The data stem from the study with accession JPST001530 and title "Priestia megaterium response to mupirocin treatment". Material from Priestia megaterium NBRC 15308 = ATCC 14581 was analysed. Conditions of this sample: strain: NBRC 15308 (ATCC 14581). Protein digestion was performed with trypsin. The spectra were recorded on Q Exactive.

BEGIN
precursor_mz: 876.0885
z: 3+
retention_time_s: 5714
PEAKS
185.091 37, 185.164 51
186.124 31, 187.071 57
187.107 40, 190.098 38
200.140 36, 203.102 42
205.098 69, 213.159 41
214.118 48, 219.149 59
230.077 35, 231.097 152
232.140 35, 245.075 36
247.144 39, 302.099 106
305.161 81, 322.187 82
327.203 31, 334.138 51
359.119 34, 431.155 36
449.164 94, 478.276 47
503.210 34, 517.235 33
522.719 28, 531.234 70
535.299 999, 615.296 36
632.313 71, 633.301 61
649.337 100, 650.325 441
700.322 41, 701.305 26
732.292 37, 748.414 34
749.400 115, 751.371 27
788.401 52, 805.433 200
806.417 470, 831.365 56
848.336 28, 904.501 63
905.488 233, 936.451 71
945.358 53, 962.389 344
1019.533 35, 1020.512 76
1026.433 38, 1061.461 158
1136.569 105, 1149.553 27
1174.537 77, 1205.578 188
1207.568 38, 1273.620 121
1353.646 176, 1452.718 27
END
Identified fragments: 322.187 (y2), 478.276 (y4), 535.299 (y5), 649.337 (y6), 748.414 (y7), 805.433 (y8), 904.501 (y9), 1019.533 (y10), 1205.578 (y12), 231.097 (b2), 848.336 (b7), 962.389 (b8), 1061.461 (b9), 531.234 (b9 2+), 1174.537 (b10), 1273.620 (b11), 305.161 (y2-NH3), 632.313 (y6-NH3), 788.401 (y8-NH3), 701.305 (b6-H2O), 945.358 (b8-NH3), 522.719 (b9-NH3 2+), 203.102 (a2), 334.138 (a3), 185.164 (int(VL-CO)), 186.124 (int(NV-CO)), 187.071 (int(GE)), 205.098 (int(FG)), 213.159 (int(VL)), 214.118 (int(NV)), 219.149 (int(VF-CO)), 230.077 (int(ND)), 245.075 (int(DE)), 247.144 (int(VF)), 302.099 (int(GED)), 327.203 (int(NVL)), 359.119 (int(NDE)), 449.164 (int(FGED))
Likeliest peptide: TEMKNDENVLVFGEDVGVNGGVFR as its M+1 isotope [strong]
Formula: C113H177N31O39S
Calculated monoisotopic mass: 2624.2541 Da
Explained intensity: 62%
Bonds covered: 15 of 23
Observed mass: 2625.244 Da (M+1 peak)
Order taken from the database: T1-E2, M3-E7, G13-E14, G21-V22, F23-R24